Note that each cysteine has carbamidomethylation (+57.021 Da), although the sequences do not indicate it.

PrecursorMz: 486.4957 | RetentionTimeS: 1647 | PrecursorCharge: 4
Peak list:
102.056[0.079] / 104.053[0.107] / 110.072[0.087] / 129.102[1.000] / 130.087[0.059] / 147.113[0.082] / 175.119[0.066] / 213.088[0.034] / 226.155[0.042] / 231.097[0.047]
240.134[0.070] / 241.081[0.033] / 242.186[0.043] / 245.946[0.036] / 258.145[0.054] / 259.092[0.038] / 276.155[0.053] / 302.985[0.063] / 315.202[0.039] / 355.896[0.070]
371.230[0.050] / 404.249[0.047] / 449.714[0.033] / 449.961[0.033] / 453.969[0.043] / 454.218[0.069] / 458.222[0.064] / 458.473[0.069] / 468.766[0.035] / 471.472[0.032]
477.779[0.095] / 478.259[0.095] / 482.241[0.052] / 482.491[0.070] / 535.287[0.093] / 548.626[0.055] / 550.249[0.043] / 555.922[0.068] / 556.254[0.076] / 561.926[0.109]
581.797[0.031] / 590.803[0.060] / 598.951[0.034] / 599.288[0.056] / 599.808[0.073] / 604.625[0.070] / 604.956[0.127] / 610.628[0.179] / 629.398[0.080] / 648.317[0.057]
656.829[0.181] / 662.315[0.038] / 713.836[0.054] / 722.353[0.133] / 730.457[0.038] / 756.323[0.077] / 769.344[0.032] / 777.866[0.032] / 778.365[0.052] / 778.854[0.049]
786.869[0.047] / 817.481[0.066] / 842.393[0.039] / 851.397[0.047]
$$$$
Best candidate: IKEEMNEDHSTPKKEK
Confidence: 99%
Modified residues: none; Calculated mass: 1941.9466 Da; Precursor error: +3.7 ppm; Matched intensity: 70%; Bonds covered: 14 of 15; Organism: Homo sapiens; Observed mass: 1941.954 Da; Residues the ladder does not order: P12-K13
Matched peaks:
y1-H2O	129.102
y11++	656.829
y15+++	610.628
y12++	722.353
imm M	104.053
y8++	477.779
y9++	535.287
imm H	110.072
y1	147.113
y5	629.398
imm E	102.056
y10++	599.808
p-NH3++++ isotope	482.491
y15++++ isotope	458.473
y7	817.481
y15++++	458.222
y10-H2O++	590.803
y1-NH3	130.087
y11-NH3++	648.317
y2-H2O	258.145
y12-NH3++	713.836
y2	276.155
p-NH3++++	482.241
y13-NH3++	778.365
b3	371.230
y13++	786.869
internal EE-CO	231.097
y3	404.249
y14++	851.397
b2	242.186
internal PK	226.155
y5++	315.202
y14-H2O++	842.393
internal EE	259.092
y6	730.457
y8-H2O++	468.766
internal EE-H2O	241.081
y13-H2O++	777.866

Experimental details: Biological source: Homo sapiens. Recorded for this sample: strain: HCC1143; material: cells; extract: HLA class I bound peptides (immunoprecipitation); method: Q Exactive. Fragmentation was carried out by HCD.